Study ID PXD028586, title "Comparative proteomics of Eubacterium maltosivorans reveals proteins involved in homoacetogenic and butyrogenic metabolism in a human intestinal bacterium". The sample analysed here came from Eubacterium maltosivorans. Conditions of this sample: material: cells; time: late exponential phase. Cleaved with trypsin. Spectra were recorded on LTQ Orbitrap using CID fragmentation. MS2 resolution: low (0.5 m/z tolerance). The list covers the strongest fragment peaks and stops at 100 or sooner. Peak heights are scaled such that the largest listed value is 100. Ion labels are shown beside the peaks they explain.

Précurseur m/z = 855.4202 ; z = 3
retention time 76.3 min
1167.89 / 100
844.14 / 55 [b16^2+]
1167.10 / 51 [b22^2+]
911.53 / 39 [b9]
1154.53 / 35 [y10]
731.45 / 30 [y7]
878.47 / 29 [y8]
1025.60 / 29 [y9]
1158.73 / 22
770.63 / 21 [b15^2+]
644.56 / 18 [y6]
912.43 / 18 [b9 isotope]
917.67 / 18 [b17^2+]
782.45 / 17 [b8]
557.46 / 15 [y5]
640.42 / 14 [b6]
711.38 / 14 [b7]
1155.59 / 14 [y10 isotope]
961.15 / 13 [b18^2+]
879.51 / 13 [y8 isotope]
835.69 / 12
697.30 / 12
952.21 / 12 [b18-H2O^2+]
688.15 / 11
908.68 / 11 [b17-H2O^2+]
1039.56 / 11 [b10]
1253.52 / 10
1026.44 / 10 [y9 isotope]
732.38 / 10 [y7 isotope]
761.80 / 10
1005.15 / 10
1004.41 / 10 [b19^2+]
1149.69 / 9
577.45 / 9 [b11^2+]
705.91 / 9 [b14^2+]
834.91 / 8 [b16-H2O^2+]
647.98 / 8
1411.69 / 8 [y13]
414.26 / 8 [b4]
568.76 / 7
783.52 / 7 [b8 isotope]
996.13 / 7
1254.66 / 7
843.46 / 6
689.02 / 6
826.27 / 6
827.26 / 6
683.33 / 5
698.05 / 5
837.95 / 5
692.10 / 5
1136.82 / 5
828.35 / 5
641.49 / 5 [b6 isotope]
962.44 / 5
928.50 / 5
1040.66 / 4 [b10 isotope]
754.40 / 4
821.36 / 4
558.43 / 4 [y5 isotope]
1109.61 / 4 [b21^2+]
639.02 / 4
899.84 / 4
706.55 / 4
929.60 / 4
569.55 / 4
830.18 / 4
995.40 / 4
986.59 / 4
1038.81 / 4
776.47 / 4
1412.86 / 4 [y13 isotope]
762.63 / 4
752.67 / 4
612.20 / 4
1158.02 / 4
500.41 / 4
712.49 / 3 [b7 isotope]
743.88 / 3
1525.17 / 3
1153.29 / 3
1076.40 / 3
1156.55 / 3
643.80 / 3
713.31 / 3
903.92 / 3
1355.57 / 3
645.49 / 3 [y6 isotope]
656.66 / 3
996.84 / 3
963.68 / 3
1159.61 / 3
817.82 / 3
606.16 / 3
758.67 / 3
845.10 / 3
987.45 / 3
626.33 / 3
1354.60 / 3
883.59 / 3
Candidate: AGERPEAAEKNGTVEFFSSPIDGR
Confidence: 99%
Formula: C110H170N32O39; Theoretical neutral mass: 2563.2303 Da; Matched intensity: 58%; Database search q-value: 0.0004; Protein's organism: Eubacterium maltosivorans